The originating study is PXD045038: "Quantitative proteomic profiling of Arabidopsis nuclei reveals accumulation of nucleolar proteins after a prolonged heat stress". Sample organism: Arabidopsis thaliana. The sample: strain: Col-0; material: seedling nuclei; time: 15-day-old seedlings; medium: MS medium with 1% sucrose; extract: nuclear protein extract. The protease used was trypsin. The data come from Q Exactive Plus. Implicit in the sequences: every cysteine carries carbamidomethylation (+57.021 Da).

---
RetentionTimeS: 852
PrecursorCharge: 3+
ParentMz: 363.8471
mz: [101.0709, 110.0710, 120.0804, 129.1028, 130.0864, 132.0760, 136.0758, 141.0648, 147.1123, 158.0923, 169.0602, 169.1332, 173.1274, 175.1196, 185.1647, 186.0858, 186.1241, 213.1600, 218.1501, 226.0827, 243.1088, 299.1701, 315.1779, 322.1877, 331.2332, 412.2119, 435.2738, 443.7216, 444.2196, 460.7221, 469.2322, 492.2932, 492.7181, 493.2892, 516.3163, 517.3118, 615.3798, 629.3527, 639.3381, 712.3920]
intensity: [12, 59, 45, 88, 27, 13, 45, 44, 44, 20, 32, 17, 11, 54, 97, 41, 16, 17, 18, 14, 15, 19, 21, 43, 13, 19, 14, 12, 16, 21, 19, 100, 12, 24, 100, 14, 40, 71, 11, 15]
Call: ANQM(+15.99)HGLFR (high)
Calculated monoisotopic mass: 1088.5185 Da | Error: +0.8 ppm | Explained intensity: 41% | Neutral mass: 1088.519 Da
Assigned peaks: 101.0709 -> imm. Q | 110.0710 -> imm. H | 120.0804 -> imm. F | 158.0923 -> a2 | 169.0602 -> b2-17 | 175.1196 -> y1 | 186.0858 -> b2 | 315.1779 -> y5^2 | 322.1877 -> y2 | 435.2738 -> y3 | 444.2196 -> y7-17^2 | 492.2932 -> y4 | 629.3527 -> y5 | 712.3920 -> y6-64